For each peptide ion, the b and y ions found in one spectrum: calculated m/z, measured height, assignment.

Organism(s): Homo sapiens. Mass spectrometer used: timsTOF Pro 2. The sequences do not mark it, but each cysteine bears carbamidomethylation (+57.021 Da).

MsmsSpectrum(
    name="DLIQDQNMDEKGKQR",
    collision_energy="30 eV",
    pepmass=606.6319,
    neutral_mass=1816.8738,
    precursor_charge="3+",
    productMz=[229.118, 303.178, 431.272, 488.294, 496.253, 553.275, 616.389, 617.304, 674.817, 738.847, 745.432, 795.389, 860.458, 991.499, 1233.600],
    y=[999, 233, 289, 755, 144, 511, 278, 655, 688, 633, 122, 644, 588, 278, 111],
    label=["b2+", "y2+", "y3+", "y4+", "y8++", "y9++", "y5+", "y10++", "y11++", "y12++", "y6+", "y13++", "y7+", "y8+", "y10+"]
)

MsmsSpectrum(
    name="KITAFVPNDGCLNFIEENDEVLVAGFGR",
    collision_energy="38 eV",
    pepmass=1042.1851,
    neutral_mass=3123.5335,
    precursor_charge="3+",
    productMz=[414.271, 436.230, 507.267, 561.340, 588.804, 606.336, 660.408, 715.858, 719.420, 789.393, 818.488, 845.935, 871.504, 947.531, 974.977, 1041.502, 1062.558, 1070.012, 1089.512, 1154.034, 1176.601, 1203.568, 1203.583, 1233.074, 1260.110, 1282.608, 1305.643, 1309.644, 1316.667, 1434.686],
    y=[762, 287, 737, 524, 524, 999, 125, 300, 462, 749, 125, 300, 287, 262, 150, 350, 125, 125, 287, 162, 300, 337, 150, 262, 287, 137, 512, 262, 475, 125],
    label=["b4+", "y4+", "y5+", "b5+", "y11++", "y6+", "b6+", "b13++", "y7+", "b14++", "y8+", "b15++", "b8+", "y9+", "b17++", "y18++", "y10+", "y19++", "b19++", "b20++", "y11+", "b21++", "b11+", "y22++", "b22++", "y23++", "y12+", "b23++", "b12+", "y13+"]
)

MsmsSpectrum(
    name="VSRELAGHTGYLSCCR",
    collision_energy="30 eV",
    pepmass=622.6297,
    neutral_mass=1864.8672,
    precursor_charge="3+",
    productMz=[335.150, 425.730, 476.254, 504.765, 582.212, 585.336, 656.373, 695.296, 713.394, 858.360, 915.381, 1016.429],
    y=[692, 999, 938, 922, 430, 661, 461, 722, 353, 400, 538, 768],
    label=["y2+", "b8++", "b9++", "b10++", "y4+", "b5+", "b6+", "y5+", "b7+", "y6+", "y7+", "y8+"]
)

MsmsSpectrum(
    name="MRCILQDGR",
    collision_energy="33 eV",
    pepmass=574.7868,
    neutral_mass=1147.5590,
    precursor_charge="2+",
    productMz=[232.140, 347.167, 448.180, 475.226, 561.264, 588.310, 674.348, 701.394, 861.425, 917.433, 974.455],
    y=[270, 822, 999, 239, 541, 552, 281, 468, 479, 541, 104],
    label=["y2+", "y3+", "b3+", "y4+", "b4+", "y5+", "b5+", "y6+", "y7+", "b7+", "b8+"]
)

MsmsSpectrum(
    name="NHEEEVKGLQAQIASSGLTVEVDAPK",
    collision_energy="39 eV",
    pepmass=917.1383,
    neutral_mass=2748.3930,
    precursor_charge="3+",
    productMz=[381.152, 430.230, 462.215, 518.757, 582.786, 618.304, 639.237, 658.341, 682.334, 693.877, 738.305, 738.876, 774.394, 817.910, 858.457, 866.400, 889.937, 971.541, 1028.562, 1036.506, 1046.537, 1111.058, 1115.594, 1120.610, 1164.564, 1185.132, 1202.626, 1218.106, 1235.601, 1249.653, 1273.663, 1386.747, 1585.843],
    y=[164, 133, 291, 335, 63, 778, 266, 436, 158, 259, 291, 145, 999, 196, 70, 70, 266, 82, 272, 63, 152, 240, 133, 70, 89, 133, 215, 190, 139, 322, 373, 76, 70],
    label=["b3+", "y4+", "b8++", "b9++", "b10++", "b11++", "b5+", "y6+", "b12++", "y14++", "b6+", "b13++", "b14++", "b15++", "y8+", "b7+", "b17++", "y9+", "y10+", "b9+", "b20++", "b21++", "y11+", "y22++", "b10+", "y23++", "y12+", "b23++", "b11+", "y24++", "y13+", "y14+", "y16+"]
)

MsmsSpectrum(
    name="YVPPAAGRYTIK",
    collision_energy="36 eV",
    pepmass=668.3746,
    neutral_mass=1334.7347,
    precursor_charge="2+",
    productMz=[263.139, 361.245, 808.468, 879.505, 976.557, 1073.610],
    y=[826, 211, 192, 807, 980, 999],
    label=["b2+", "y3+", "y7+", "y8+", "y9+", "y10+"]
)

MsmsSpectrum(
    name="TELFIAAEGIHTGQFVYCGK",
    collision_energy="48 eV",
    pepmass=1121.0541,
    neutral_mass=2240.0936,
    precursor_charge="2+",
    productMz=[364.165, 491.250, 527.228, 604.334, 773.365, 875.451, 932.472, 1182.615, 1196.552, 1366.657, 1495.700, 1637.774],
    y=[999, 768, 711, 672, 788, 749, 403, 941, 423, 884, 768, 980],
    label=["y3+", "b4+", "y4+", "b5+", "y6+", "b8+", "b9+", "b11+", "y10+", "y12+", "y13+", "y15+"]
)

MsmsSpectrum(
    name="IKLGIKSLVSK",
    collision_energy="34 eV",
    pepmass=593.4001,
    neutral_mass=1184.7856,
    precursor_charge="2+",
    productMz=[242.186, 333.213, 355.270, 412.292, 446.297, 525.376, 533.329, 653.471, 661.424, 740.503, 774.508, 831.530, 853.587, 944.614, 952.655, 1039.687, 1072.709],
    y=[190, 237, 334, 114, 262, 85, 390, 161, 271, 55, 555, 787, 157, 999, 102, 182, 102],
    label=["b2+", "y3+", "b3+", "b4+", "y4+", "b5+", "y5+", "b6+", "y6+", "b7+", "y7+", "y8+", "b8+", "y9+", "b9+", "b10+", "y10+"]
)

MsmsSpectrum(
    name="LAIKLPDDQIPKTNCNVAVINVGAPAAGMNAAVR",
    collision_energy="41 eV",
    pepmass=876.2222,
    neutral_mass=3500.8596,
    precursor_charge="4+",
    productMz=[274.187, 298.213, 345.224, 416.262, 426.307, 479.250, 497.782, 514.769, 530.305, 539.392, 554.324, 592.814, 661.345, 718.366, 751.471, 774.443, 789.404, 791.430, 854.459, 860.441, 866.498, 911.480, 957.493, 961.014, 994.557, 996.533, 1028.531, 1046.067, 1085.546, 1085.552, 1102.609, 1107.641, 1159.630, 1184.620, 1273.194, 1298.663, 1411.747],
    y=[300, 153, 180, 73, 426, 413, 280, 213, 200, 340, 306, 146, 200, 240, 146, 146, 546, 326, 73, 146, 280, 220, 999, 366, 193, 280, 73, 206, 426, 466, 446, 166, 246, 73, 146, 293, 266],
    label=["y2+", "b3+", "y3+", "y4+", "b4+", "y10++", "b9++", "y11++", "y5+", "b5+", "b10++", "y13++", "y6+", "y7+", "b7+", "b14++", "y8+", "y17++", "b15++", "y9+", "b8+", "b16++", "y10+", "b17++", "b9+", "b18++", "y11+", "b19++", "y22++", "y12+", "b20++", "b10+", "b21++", "y13+", "b24++", "y14+", "y15+"]
)

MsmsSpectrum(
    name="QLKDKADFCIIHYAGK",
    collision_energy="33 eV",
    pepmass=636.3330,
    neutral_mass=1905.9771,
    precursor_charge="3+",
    productMz=[204.134, 275.171, 370.245, 438.235, 485.272, 554.784, 575.294, 610.311, 613.367, 647.816, 688.378, 711.864, 769.377, 801.462, 833.424, 880.943, 961.492, 1106.530, 1219.614, 1294.625],
    y=[634, 187, 300, 609, 89, 357, 999, 219, 276, 414, 861, 439, 292, 235, 97, 171, 203, 406, 203, 471],
    label=["y2+", "y3+", "b3+", "y4+", "b4+", "y9++", "y5+", "b10++", "b5+", "y11++", "y6+", "y12++", "y13++", "y7+", "y14++", "b15++", "y8+", "b9+", "b10+", "y11+"]
)

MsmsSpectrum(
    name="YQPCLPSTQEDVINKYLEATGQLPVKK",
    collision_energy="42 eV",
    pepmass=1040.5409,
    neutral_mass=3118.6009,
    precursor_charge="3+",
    productMz=[292.129, 549.213, 584.413, 662.297, 941.578, 1025.501, 1070.620, 1137.621, 1229.663, 1414.747, 1423.208],
    y=[480, 220, 200, 619, 659, 500, 440, 420, 999, 559, 500],
    label=["b2+", "b4+", "y5+", "b5+", "y9+", "b17++", "y10+", "y20++", "y22++", "y25++", "b25++"]
)

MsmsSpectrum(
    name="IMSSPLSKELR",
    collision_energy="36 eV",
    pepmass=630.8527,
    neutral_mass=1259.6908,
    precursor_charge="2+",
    productMz=[245.132, 288.203, 332.164, 417.246, 516.249, 545.341, 632.373, 745.457, 842.509, 929.541, 973.502, 1016.573, 1147.614],
    y=[247, 678, 202, 651, 257, 358, 715, 641, 999, 724, 403, 742, 632],
    label=["b2+", "y2+", "b3+", "y3+", "b5+", "y4+", "y5+", "y6+", "y7+", "y8+", "b9+", "y9+", "y10+"]
)

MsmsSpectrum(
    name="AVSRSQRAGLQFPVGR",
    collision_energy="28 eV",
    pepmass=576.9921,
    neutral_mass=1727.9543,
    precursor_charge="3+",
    productMz=[331.209, 393.222, 428.262, 472.769, 513.794, 575.330, 577.823, 614.849, 651.357, 658.365, 699.884, 703.389, 736.416, 749.418, 777.929, 873.494],
    y=[704, 606, 377, 360, 229, 573, 786, 802, 868, 999, 328, 491, 770, 704, 835, 393],
    label=["y3+", "b7++", "y4+", "y9++", "b10++", "y5+", "b11++", "y11++", "b12++", "y12++", "b13++", "y6+", "y13++", "b14++", "b15++", "y8+"]
)